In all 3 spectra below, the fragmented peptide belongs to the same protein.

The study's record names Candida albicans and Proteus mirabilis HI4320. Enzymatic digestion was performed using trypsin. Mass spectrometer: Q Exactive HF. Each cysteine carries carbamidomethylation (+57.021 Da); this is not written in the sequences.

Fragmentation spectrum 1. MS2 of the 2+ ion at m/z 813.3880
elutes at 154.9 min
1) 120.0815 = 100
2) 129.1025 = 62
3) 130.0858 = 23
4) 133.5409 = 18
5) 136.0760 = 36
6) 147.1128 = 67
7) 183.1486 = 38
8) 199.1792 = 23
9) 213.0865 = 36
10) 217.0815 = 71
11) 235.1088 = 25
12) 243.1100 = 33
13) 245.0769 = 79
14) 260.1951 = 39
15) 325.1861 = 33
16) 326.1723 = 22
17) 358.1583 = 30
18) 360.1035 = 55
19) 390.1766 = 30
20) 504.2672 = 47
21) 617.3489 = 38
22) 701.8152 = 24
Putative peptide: DEDFNQFIIDEIK, 0.99
What each peak is:
1) 120.0815 = 100 = Imm-F
2) 129.1025 = 62 = y1-H2O
3) 130.0858 = 23 = y1-NH3
4) 133.5409 = 18 = ?
5) 136.0760 = 36 = ?
6) 147.1128 = 67 = y1
7) 183.1486 = 38 = ?
8) 199.1792 = 23 = ?
9) 213.0865 = 36 = ?
10) 217.0815 = 71 = a2
11) 235.1088 = 25 = ?
12) 243.1100 = 33 = internal NQ
13) 245.0769 = 79 = b2
14) 260.1951 = 39 = y2
15) 325.1861 = 33 = ?
16) 326.1723 = 22 = ?
17) 358.1583 = 30 = internal IDE
18) 360.1035 = 55 = b3
19) 390.1766 = 30 = internal FNQ
20) 504.2672 = 47 = y4
21) 617.3489 = 38 = y5
22) 701.8152 = 24 = ?

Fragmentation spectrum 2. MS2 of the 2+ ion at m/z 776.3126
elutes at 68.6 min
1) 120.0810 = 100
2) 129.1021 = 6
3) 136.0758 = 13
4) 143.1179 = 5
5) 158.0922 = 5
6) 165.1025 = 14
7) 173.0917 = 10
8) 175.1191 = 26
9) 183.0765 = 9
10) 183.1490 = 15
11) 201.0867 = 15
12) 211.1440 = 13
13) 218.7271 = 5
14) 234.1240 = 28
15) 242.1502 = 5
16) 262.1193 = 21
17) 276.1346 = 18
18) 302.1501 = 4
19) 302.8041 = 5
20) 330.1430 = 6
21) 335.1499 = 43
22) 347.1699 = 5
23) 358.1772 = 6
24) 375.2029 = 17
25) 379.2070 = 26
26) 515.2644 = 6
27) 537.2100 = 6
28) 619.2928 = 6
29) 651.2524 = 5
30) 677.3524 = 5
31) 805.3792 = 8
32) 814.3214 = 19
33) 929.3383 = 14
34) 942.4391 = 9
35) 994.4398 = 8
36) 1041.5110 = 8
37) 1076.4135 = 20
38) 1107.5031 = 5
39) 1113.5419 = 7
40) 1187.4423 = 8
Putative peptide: EAFQFDYNSDCR, 0.99
What each peak is:
1) 120.0810 = 100 = Imm-F
2) 129.1021 = 6 = ?
3) 136.0758 = 13 = Imm-Y
4) 143.1179 = 5 = ?
5) 158.0922 = 5 = y1-NH3
6) 165.1025 = 14 = ?
7) 173.0917 = 10 = a2
8) 175.1191 = 26 = y1
9) 183.0765 = 9 = b2-H2O
10) 183.1490 = 15 = ?
11) 201.0867 = 15 = b2
12) 211.1440 = 13 = ?
13) 218.7271 = 5 = ?
14) 234.1240 = 28 = ?
15) 242.1502 = 5 = ?
16) 262.1193 = 21 = ?
17) 276.1346 = 18 = internal FQ
18) 302.1501 = 4 = ?
19) 302.8041 = 5 = ?
20) 330.1430 = 6 = b3-H2O
21) 335.1499 = 43 = y2
22) 347.1699 = 5 = internal AFQ
23) 358.1772 = 6 = ?
24) 375.2029 = 17 = ?
25) 379.2070 = 26 = ?
26) 515.2644 = 6 = ?
27) 537.2100 = 6 = y4
28) 619.2928 = 6 = ?
29) 651.2524 = 5 = y5
30) 677.3524 = 5 = ?
31) 805.3792 = 8 = ?
32) 814.3214 = 19 = y6
33) 929.3383 = 14 = y7
34) 942.4391 = 9 = ?
35) 994.4398 = 8 = ?
36) 1041.5110 = 8 = ?
37) 1076.4135 = 20 = y8
38) 1107.5031 = 5 = ?
39) 1113.5419 = 7 = ?
40) 1187.4423 = 8 = y9-NH3

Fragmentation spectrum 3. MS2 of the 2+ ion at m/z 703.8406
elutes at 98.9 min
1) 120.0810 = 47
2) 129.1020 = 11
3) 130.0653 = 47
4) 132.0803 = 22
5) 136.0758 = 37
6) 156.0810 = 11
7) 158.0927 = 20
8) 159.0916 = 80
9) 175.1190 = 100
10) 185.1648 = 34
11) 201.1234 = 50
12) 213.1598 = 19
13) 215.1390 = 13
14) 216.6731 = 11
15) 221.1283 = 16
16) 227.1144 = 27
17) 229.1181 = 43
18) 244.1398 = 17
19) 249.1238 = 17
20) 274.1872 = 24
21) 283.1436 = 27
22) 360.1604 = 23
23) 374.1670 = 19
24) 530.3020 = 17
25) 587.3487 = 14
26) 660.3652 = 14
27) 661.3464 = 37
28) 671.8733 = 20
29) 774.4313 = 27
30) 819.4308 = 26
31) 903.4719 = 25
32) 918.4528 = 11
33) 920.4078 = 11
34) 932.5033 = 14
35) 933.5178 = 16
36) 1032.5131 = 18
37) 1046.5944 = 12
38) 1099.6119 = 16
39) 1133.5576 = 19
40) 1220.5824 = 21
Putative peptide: WSTEELMQQVR, 0.99
What each peak is:
1) 120.0810 = 47 = ?
2) 129.1020 = 11 = ?
3) 130.0653 = 47 = ?
4) 132.0803 = 22 = ?
5) 136.0758 = 37 = ?
6) 156.0810 = 11 = ?
7) 158.0927 = 20 = y1-NH3
8) 159.0916 = 80 = Imm-W
9) 175.1190 = 100 = y1
10) 185.1648 = 34 = ?
11) 201.1234 = 50 = ?
12) 213.1598 = 19 = ?
13) 215.1390 = 13 = ?
14) 216.6731 = 11 = ?
15) 221.1283 = 16 = ?
16) 227.1144 = 27 = ?
17) 229.1181 = 43 = ?
18) 244.1398 = 17 = ?
19) 249.1238 = 17 = ?
20) 274.1872 = 24 = y2
21) 283.1436 = 27 = ?
22) 360.1604 = 23 = ?
23) 374.1670 = 19 = ?
24) 530.3020 = 17 = y4
25) 587.3487 = 14 = ?
26) 660.3652 = 14 = ?
27) 661.3464 = 37 = y5
28) 671.8733 = 20 = ?
29) 774.4313 = 27 = y6
30) 819.4308 = 26 = ?
31) 903.4719 = 25 = y7
32) 918.4528 = 11 = ?
33) 920.4078 = 11 = ?
34) 932.5033 = 14 = ?
35) 933.5178 = 16 = ?
36) 1032.5131 = 18 = y8
37) 1046.5944 = 12 = ?
38) 1099.6119 = 16 = ?
39) 1133.5576 = 19 = y9
40) 1220.5824 = 21 = y10

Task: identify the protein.
Probable 4-deoxy-4-formamido-L-arabinose-phosphoundecaprenol deformylase ArnD (arnD, B4ETL8, Proteus mirabilis).

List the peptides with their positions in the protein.
WSTEELMQQVR (121-131), EAFQFDYNSDCR (164-175), DEDFNQFIIDEIK (211-223).

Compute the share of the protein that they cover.
36 of 297 residues, which is 12%.